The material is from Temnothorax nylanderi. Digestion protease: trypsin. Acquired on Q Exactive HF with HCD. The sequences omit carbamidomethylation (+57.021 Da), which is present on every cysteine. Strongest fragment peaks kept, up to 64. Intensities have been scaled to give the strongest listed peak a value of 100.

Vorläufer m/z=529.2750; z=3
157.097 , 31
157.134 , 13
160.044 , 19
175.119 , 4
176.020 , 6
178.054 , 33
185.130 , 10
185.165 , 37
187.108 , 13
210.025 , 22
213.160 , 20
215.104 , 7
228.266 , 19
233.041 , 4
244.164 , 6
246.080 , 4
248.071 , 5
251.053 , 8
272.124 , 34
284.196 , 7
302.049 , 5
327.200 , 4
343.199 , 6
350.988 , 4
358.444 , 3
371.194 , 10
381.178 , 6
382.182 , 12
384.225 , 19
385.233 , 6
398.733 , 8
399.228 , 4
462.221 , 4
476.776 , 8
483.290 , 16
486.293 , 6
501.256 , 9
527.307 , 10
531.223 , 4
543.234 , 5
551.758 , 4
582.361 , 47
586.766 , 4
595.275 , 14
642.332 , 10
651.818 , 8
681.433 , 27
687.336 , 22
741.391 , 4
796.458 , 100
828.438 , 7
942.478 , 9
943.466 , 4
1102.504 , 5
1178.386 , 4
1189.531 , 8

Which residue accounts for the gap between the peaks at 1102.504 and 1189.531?
The difference is 87.027, which corresponds to serine (S), residue mass 87.032.

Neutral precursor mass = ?
Take the m/z, subtract 1.00728, multiply what remains by 3, and you get 1584.803 Da.

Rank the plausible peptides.
VIALSCNSVDSHRK - 99%

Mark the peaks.
y4 at 527.307, y5 at 642.332, y6 at 741.391, y7 at 828.438, y8 at 942.478, y9 at 1102.504, y9^2+ at 551.758, y10 at 1189.531, y10^2+ at 595.275, y11^2+ at 651.818, y12^2+ at 687.336, b2 at 213.160, b3 at 284.196, y10-NH3^2+ at 586.766, a2 at 185.165